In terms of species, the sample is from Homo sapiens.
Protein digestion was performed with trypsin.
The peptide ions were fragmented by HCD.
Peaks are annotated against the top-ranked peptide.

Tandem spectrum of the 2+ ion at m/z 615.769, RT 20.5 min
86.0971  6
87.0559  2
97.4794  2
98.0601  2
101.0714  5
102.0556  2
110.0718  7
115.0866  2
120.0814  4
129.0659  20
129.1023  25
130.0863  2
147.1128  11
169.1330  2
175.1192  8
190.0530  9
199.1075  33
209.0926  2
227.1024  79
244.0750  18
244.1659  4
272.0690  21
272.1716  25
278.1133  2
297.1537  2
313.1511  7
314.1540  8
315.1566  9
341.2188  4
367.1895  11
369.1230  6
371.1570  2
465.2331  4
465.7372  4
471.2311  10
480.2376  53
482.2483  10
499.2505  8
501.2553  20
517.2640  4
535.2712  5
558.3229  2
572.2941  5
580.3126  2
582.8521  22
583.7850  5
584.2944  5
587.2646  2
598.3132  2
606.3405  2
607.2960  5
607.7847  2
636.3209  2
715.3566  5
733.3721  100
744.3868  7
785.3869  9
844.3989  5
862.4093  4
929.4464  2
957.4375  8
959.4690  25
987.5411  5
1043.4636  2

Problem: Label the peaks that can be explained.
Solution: 101.0714 (immonium Q), 102.0556 (immonium E), 129.1023 (y1-H2O), 130.0863 (y1-NH3), 147.1128 (y1), 199.1075 (PT internal), 209.0926 (PE-H2O internal), 227.1024 (PE internal), 244.0750 (a2), 272.0690 (b2), 367.1895 (y7++), 369.1230 (b3), 471.2311 (y9-H2O++), 480.2376 (y9++), 517.2640 (y5-H2O), 535.2712 (y5), 587.2646 (PTSTAE internal), 636.3209 (y6), 715.3566 (y7-H2O), 733.3721 (y7), 844.3989 (y8-H2O), 862.4093 (y8), 959.4690 (y9)

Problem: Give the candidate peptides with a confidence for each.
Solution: [Gln->pyro-Glu]-QC[Carbamidomethyl]PEPTSTAEK, probability 99%

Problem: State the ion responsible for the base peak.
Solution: m/z 733.3721 is identified as y7, representing the last 7 residues (PTSTAEK), charge 1+.

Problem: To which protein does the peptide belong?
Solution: Probable helicase senataxin (SETX, Q7Z333), residues 1276 to 1286.

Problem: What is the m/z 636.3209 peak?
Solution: m/z 636.3209 = y6; the last 6 residues (TSTAEK), charge 1+.